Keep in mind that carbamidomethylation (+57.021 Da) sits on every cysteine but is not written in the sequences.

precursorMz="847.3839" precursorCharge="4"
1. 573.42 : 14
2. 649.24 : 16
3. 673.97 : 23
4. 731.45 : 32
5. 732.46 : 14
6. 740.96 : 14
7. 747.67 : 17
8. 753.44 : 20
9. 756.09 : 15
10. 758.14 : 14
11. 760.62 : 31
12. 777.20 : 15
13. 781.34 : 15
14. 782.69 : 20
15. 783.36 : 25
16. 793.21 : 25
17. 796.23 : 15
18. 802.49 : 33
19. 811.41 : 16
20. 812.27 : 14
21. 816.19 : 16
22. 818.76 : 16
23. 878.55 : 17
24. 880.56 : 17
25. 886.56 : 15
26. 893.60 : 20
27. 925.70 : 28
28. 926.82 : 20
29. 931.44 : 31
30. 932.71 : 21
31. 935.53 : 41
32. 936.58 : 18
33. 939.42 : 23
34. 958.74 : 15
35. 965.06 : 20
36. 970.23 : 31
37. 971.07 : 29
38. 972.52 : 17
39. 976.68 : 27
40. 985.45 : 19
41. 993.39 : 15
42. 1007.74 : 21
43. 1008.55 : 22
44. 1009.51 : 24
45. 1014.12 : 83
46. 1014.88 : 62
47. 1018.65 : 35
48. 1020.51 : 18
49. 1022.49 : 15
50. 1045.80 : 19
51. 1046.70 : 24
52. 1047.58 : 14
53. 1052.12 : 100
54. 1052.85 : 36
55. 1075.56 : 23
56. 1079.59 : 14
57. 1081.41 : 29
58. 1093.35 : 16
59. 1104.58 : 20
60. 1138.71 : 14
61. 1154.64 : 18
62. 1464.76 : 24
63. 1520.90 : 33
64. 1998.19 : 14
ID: EAESCDCLQGFQICHSLGGGTGSGM(+15.99)GTLLISK (90%)
Molecular formula: C138H224N40O51S4
Bond coverage: 12 of 31
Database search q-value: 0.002
Neutral mass: 3385.506 Da
Interpreted peaks:
1. 573.42 : 14 y5
2. 649.24 : 16 unknown
3. 673.97 : 23 unknown
4. 731.45 : 32 y7
5. 732.46 : 14 y7+i
6. 740.96 : 14 unknown
7. 747.67 : 17 unknown
8. 753.44 : 20 unknown
9. 756.09 : 15 unknown
10. 758.14 : 14 unknown
11. 760.62 : 31 unknown
12. 777.20 : 15 unknown
13. 781.34 : 15 unknown
14. 782.69 : 20 unknown
15. 783.36 : 25 unknown
16. 793.21 : 25 unknown
17. 796.23 : 15 unknown
18. 802.49 : 33 unknown
19. 811.41 : 16 unknown
20. 812.27 : 14 unknown
21. 816.19 : 16 unknown
22. 818.76 : 16 unknown
23. 878.55 : 17 y8
24. 880.56 : 17 unknown
25. 886.56 : 15 unknown
26. 893.60 : 20 unknown
27. 925.70 : 28 unknown
28. 926.82 : 20 unknown
29. 931.44 : 31 unknown
30. 932.71 : 21 unknown
31. 935.53 : 41 y9
32. 936.58 : 18 y9+i
33. 939.42 : 23 unknown
34. 958.74 : 15 unknown
35. 965.06 : 20 unknown
36. 970.23 : 31 unknown
37. 971.07 : 29 unknown
38. 972.52 : 17 y20-18(2+)
39. 976.68 : 27 unknown
40. 985.45 : 19 unknown
41. 993.39 : 15 unknown
42. 1007.74 : 21 unknown
43. 1008.55 : 22 unknown
44. 1009.51 : 24 b17-18(2+)
45. 1014.12 : 83 unknown
46. 1014.88 : 62 unknown
47. 1018.65 : 35 b17(2+)
48. 1020.51 : 18 unknown
49. 1022.49 : 15 y10
50. 1045.80 : 19 y21(2+)
51. 1046.70 : 24 unknown
52. 1047.58 : 14 unknown
53. 1052.12 : 100 unknown
54. 1052.85 : 36 unknown
55. 1075.56 : 23 b19(2+)
56. 1079.59 : 14 y11
57. 1081.41 : 29 unknown
58. 1093.35 : 16 b9
59. 1104.58 : 20 unknown
60. 1138.71 : 14 y23-18(2+)
61. 1154.64 : 18 b21(2+)
62. 1464.76 : 24 y16
63. 1520.90 : 33 b29(2+)
64. 1998.19 : 14 unknown

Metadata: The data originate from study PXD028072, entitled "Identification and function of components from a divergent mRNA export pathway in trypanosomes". Sample from Trypanosoma cruzi Dm28c. Recorded for this sample: strain: Dm28c; treatment: pull-down bait TcSub2. Protease: trypsin. MS/MS acquired on LTQ Orbitrap XL ETD. The fragment scans are low resolution (about ±0.5 m/z).